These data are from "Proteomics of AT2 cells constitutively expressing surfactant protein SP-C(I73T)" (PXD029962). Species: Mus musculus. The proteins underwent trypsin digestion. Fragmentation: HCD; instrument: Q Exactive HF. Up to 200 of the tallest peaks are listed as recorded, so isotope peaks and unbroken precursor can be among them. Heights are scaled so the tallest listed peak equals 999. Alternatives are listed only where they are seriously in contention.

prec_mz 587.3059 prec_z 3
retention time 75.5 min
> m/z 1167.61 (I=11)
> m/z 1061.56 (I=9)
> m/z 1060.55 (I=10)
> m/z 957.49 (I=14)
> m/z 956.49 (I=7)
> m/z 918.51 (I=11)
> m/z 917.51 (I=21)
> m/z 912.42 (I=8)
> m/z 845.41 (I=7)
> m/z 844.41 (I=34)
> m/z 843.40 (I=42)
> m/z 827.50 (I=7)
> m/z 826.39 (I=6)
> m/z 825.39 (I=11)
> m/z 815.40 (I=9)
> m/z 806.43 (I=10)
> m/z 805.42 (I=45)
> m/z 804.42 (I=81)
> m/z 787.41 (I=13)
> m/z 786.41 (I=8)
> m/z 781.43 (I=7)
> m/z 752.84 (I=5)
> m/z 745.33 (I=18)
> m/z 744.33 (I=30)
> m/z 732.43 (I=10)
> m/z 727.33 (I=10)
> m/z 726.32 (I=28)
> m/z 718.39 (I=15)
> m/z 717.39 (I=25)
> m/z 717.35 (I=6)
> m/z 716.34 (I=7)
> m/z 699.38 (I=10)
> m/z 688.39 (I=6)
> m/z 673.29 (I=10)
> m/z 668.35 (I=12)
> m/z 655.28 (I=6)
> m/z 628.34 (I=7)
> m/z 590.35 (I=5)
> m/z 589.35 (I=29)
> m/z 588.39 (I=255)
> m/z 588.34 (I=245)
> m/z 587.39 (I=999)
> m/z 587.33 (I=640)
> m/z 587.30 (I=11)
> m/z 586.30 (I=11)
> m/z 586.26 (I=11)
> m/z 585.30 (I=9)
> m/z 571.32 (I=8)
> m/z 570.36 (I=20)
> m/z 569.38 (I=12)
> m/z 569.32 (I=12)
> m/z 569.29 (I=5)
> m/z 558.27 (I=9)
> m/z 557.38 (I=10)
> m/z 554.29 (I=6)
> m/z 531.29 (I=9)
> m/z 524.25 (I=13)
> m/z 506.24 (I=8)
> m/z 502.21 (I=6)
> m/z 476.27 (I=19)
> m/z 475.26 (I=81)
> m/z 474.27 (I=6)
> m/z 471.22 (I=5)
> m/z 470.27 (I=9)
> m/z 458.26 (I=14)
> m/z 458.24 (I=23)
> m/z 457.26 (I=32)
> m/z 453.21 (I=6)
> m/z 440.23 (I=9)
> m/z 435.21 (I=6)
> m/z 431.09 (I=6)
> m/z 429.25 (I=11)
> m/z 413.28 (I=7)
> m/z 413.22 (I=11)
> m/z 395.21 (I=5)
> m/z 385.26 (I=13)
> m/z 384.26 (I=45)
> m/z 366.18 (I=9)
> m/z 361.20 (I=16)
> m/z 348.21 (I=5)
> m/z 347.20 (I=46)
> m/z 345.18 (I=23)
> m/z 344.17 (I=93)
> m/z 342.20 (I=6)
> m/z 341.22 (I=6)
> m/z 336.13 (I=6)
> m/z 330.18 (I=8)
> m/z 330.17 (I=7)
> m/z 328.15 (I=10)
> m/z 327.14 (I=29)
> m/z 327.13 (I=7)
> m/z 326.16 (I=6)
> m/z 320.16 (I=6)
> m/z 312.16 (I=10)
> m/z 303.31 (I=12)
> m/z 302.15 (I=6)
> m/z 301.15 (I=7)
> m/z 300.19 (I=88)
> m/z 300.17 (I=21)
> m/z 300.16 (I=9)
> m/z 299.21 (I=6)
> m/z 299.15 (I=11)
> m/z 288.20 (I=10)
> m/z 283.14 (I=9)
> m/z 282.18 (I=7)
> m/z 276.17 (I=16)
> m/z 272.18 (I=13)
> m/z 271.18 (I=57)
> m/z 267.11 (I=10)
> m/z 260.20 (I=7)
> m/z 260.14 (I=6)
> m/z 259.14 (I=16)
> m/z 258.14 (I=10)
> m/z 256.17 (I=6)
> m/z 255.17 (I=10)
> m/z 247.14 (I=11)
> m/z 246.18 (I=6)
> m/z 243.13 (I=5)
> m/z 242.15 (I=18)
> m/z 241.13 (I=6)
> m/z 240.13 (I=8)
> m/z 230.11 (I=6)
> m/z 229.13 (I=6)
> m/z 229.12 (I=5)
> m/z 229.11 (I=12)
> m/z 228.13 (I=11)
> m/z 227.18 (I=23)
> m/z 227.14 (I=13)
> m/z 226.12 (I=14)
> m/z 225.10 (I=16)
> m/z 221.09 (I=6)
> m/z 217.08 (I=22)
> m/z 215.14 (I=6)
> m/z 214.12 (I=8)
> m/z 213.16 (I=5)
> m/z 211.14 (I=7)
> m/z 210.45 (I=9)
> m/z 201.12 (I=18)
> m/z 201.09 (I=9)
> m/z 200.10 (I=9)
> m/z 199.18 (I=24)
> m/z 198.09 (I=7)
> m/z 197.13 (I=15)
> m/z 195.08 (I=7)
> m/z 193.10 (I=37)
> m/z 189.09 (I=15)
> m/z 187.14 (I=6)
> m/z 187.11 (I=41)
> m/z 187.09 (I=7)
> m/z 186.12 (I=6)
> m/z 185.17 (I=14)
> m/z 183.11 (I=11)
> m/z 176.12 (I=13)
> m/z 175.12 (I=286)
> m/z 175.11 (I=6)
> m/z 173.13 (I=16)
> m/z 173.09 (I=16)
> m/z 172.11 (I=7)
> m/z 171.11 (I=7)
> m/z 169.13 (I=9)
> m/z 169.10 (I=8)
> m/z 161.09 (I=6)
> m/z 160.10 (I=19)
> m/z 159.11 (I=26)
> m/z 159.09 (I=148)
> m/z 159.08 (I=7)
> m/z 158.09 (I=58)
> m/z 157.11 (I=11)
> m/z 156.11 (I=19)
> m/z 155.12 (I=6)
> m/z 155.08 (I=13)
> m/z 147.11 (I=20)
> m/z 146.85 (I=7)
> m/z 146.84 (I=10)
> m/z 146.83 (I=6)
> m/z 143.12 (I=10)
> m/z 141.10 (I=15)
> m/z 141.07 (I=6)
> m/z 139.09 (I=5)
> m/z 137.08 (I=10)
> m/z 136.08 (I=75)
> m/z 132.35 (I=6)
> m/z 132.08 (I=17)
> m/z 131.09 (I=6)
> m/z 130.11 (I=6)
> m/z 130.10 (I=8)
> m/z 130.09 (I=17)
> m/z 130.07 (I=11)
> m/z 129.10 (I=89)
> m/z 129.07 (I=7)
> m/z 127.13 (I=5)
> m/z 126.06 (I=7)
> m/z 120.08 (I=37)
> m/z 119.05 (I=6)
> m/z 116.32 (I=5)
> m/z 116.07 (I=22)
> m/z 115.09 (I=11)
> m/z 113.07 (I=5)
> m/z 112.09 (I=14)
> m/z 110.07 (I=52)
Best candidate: GYVEHSAVLSELQATR
Certainty: near certain
PTMs: none | Formula: C76H122N22O26 | Calculated mass: 1758.8901 Da | Error: +3.3 ppm | Matched intensity: 27% | Cleavages seen: 11 of 15 | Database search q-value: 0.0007 | Protein: Coiled-coil domain-containing protein 40 (Ccdc40, Q8BI79) | Location: 650-665 | Protein's organism: Mus musculus | Stretches of unproven order: G1-Y2, E4-S6, E11-L12
Fragment matches: 175.12 y(1) +R; 276.17 y(2) +T; 347.20 y(3) +A; 475.26 y(4) +Q; 717.39 y(6) +EL; 804.42 y(7) +S; 917.51 y(8) +L; 221.09 b(2) +GY; 320.16 b(3) +V; 673.29 b(6) +EHS; 744.33 b(7) +A; 843.40 b(8) +V; 956.49 b(9) +L; 157.11 y(1)-H2O; 158.09 y(1)-NH3; 259.14 y(2)-NH3; 330.18 y(3)-NH3; 457.26 y(4)-H2O; 458.24 y(4)-NH3; 229.13 y(4)-H2O++; 571.32 y(5)-NH3; 699.38 y(6)-H2O; 786.41 y(7)-H2O; 655.28 b(6)-H2O; 726.32 b(7)-H2O; 825.39 b(8)-H2O; 193.10 a(2); 716.34 a(7); 815.40 a(8); 587.30 p+++; 240.13 internal SAV-H2O; 258.14 internal SAV; 282.18 internal VLS-H2O; 283.14 internal QAT-H2O; 300.19 internal VLS; 301.15 internal QAT; 312.16 internal LSE-H2O; 330.17 internal LSE; 366.18 internal VEH; 395.21 internal HSAV; 453.21 internal VEHS; 110.07 imm(H); 112.09 imm(R-NH3); 136.08 imm(Y); 137.08 imm(Y) 13C; 176.12 y(1) 13C; 260.14 y(2)-NH3 13C; 348.21 y(3) 13C; 458.26 y(4)-H2O 13C; 476.27 y(4) 13C; 718.39 y(6) 13C; 727.33 b(7)-H2O 13C; 745.33 b(7) 13C; 805.42 y(7) 13C; 806.43 y(7) 13C2; 826.39 b(8)-H2O 13C; 844.41 b(8) 13C; 845.41 b(8) 13C2; 918.51 y(8) 13C